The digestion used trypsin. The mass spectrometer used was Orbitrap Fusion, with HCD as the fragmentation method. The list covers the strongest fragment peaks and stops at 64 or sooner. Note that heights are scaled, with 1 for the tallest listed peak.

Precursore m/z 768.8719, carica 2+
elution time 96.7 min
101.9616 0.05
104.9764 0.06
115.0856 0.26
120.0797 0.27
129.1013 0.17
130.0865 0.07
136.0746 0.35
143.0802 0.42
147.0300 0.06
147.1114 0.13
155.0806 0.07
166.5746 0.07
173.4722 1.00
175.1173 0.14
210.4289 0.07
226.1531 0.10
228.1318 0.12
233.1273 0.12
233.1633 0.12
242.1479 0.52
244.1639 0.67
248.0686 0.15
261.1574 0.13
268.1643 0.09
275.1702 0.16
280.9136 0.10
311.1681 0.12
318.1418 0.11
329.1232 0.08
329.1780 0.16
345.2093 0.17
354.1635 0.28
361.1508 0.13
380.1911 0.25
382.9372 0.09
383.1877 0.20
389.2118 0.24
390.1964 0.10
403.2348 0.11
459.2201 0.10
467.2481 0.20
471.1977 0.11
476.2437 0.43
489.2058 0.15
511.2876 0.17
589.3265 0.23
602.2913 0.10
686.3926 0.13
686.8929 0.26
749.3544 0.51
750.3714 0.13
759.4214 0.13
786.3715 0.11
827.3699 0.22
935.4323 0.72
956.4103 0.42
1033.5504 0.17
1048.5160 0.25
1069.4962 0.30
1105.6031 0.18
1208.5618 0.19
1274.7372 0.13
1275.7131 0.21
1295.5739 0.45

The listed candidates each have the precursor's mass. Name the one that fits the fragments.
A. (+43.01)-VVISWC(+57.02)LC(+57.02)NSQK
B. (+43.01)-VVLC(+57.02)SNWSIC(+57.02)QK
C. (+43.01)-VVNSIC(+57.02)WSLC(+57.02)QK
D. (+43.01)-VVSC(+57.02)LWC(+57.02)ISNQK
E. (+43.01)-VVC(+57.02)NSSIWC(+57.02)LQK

Answer D: (+43.01)-VVSC(+57.02)LWC(+57.02)ISNQK. Matched b and y ions: 7 for A, 7 for B, 5 for C, 14 for D and 5 for E.

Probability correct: 90%
Annotated peaks:
115.0856	a1
129.1013	y1-H2O
130.0865	y1-NH3
143.0802	b1
147.1114	y1
242.1479	b2
275.1702	y2
311.1681	b3-H2O
329.1780	b3
361.1508	int. SC(+57.02)L
389.2118	y3
459.2201	y4-NH3
471.1977	b4-H2O
476.2437	y4
489.2058	b4
589.3265	y5
602.2913	b5
749.3544	y6
935.4323	y7
1048.5160	y8
1295.5739	y10